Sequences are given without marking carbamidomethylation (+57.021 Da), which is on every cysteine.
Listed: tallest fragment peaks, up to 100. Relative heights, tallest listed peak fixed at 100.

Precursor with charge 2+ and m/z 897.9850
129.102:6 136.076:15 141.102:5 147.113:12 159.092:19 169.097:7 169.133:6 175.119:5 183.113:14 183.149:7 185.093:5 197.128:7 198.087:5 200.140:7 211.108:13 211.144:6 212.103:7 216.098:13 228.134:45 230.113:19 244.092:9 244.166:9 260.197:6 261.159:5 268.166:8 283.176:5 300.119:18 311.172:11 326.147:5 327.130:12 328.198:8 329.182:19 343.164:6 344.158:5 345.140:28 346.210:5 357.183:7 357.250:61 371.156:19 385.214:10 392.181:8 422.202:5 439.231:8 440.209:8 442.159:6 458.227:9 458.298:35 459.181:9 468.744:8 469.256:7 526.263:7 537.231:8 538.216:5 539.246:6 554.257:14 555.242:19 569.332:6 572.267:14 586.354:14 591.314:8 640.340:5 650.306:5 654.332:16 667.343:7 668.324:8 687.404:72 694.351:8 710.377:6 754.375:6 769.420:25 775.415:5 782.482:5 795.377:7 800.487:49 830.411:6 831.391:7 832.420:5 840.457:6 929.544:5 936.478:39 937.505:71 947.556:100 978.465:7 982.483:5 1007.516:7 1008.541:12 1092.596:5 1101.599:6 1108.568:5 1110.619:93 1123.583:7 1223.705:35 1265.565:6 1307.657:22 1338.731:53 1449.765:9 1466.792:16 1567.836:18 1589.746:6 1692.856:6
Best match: LNTQDLYFITQTPLK, probability 99%
Modified residues: none
Calculated mass: 1793.9564 Da
Intensity explained: 66%
Backbone bonds with an ion: 13 of 14
Precursor neutral mass: 1793.955 Da
Order taken from the database: L1-N2
Peak annotations: 147.113 = y1; 260.197 = y2; 357.250 = y3; 458.298 = y4; 586.354 = y5; 687.404 = y6; 800.487 = y7; 947.556 = y8; 1110.619 = y9; 1223.705 = y10; 1338.731 = y11; 1466.792 = y12; 1567.836 = y13; 228.134 = b2; 329.182 = b3; 572.267 = b5; 1108.568 = b9; 129.102 = y1-H2O; 569.332 = y5-NH3; 782.482 = y7-H2O; 929.544 = y8-H2O; 1449.765 = y12-NH3; 775.415 = y13-H2O++; 211.108 = b2-NH3; 311.172 = b3-H2O; 439.231 = b4-H2O; 554.257 = b5-H2O; 555.242 = b5-NH3; 667.343 = b6-H2O; 668.324 = b6-NH3; 830.411 = b7-H2O; 831.391 = b7-NH3; 978.465 = b8-NH3; 200.140 = a2; 183.149 = internal PL-CO; 198.087 = internal NT-H2O; 211.144 = internal PL; 212.103 = internal TQ-H2O; 216.098 = internal NT; 230.113 = internal TQ; 244.092 = internal QD; 261.159 = internal FI; 326.147 = internal NTQ-H2O; 327.130 = internal TQD-H2O; 344.158 = internal NTQ; 345.140 = internal TQD; 392.181 = internal DLY; 458.227 = internal TQDL; 459.181 = internal NTQD; 539.246 = internal DLYF; 136.076 = imm(Y)

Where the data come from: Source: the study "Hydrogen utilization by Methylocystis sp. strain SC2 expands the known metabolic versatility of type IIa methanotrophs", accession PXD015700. Sample from Methylocystis hydrogenophila. The study tests whether the type IIa methanotroph Methylocystis sp. strain SC2 can use hydrogen together with methane to raise biomass and protein yield. Cultures were grown at different CH4/O2 ratios with or without added H2, and their proteomes were compared by label-free proteomics. The sample: strain: SC2; material: cells. Enzyme: trypsin. The experiment used Q Exactive as its mass spectrometer.